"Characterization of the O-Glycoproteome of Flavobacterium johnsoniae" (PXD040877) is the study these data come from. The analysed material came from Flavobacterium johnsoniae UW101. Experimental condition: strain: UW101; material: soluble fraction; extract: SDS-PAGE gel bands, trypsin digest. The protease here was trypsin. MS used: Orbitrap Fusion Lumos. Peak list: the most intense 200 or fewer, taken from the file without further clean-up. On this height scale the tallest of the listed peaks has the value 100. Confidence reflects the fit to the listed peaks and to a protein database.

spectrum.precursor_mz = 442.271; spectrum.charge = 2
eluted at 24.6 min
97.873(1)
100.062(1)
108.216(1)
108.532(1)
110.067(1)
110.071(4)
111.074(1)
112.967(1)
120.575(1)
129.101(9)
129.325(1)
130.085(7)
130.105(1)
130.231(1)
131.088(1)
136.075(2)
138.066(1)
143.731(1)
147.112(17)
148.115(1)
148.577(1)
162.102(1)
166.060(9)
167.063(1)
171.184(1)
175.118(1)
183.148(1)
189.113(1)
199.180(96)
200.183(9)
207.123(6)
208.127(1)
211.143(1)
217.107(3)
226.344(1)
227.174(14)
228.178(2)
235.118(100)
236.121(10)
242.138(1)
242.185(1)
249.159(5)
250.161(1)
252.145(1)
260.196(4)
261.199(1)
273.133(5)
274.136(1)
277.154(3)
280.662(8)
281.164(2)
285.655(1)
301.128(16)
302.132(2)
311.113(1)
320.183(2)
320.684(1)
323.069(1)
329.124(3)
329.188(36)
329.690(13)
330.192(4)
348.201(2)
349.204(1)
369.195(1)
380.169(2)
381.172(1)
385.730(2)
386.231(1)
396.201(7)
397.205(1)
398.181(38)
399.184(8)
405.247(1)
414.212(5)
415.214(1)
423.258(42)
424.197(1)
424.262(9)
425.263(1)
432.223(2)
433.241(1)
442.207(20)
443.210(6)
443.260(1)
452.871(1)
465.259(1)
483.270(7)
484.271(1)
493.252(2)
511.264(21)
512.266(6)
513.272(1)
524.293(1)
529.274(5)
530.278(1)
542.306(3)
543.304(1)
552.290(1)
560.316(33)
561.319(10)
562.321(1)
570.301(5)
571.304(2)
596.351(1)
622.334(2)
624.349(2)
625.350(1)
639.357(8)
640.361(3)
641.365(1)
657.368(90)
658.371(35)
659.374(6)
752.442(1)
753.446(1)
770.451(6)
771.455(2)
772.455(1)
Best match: ILPHYLK (0.99)
Modified residues: none | Molecular formula: C44H70N10O9 | Bond coverage: 6 of 6 | From protein: MscS Mechanosensitive ion channel (Fjoh_3200, A5FF02) | Neutral mass: 882.527 Da | Residues whose order the peaks leave open: none
Identified fragments:
- imm H, 110.071
- imm H isotope, 111.074
- y1-H2O, 129.101
- y1-NH3, 130.085
- y1-H2O isotope, 130.105
- y1-NH3 isotope, 131.088
- imm Y, 136.075
- y1, 147.112
- y1 isotope, 148.115
- int LP-CO, 183.148
- a2, 199.180
- a2 isotope, 200.183
- int PH-CO, 207.123
- int PH-CO isotope, 208.127
- int LP, 211.143
- b2, 227.174
- b2 isotope, 228.178
- int PH, 235.118
- int PH isotope, 236.121
- y2-H2O, 242.185
- int YL-CO, 249.159
- int YL-CO isotope, 250.161
- y2, 260.196
- y2 isotope, 261.199
- int HY-CO, 273.133
- int HY-CO isotope, 274.136
- int YL, 277.154
- y4 2+, 280.662
- y4 2+ isotope, 281.164
- int HY, 301.128
- int HY isotope, 302.132
- y5 2+, 329.188
- y5 2+ isotope, 329.690
- y5 2+ 2nd isotope, 330.192
- int LPH, 348.201
- int LPH isotope, 349.204
- y6 2+, 385.730
- y6 2+ isotope, 386.231
- int PHY, 398.181
- int PHY isotope, 399.184
- y3-H2O, 405.247
- int HYL, 414.212
- int HYL isotope, 415.214
- y3, 423.258
- y3 isotope, 424.262
- y3 2nd isotope, 425.263
- int LPHY, 511.264
- int LPHY isotope, 512.266
- int LPHY 2nd isotope, 513.272
- y4-H2O, 542.306
- y4, 560.316
- y4 isotope, 561.319
- y4 2nd isotope, 562.321
- a5, 596.351
- b5, 624.349
- b5 isotope, 625.350
- y5, 657.368
- y5 isotope, 658.371
- y5 2nd isotope, 659.374
- y6, 770.451
- y6 isotope, 771.455
- y6 2nd isotope, 772.455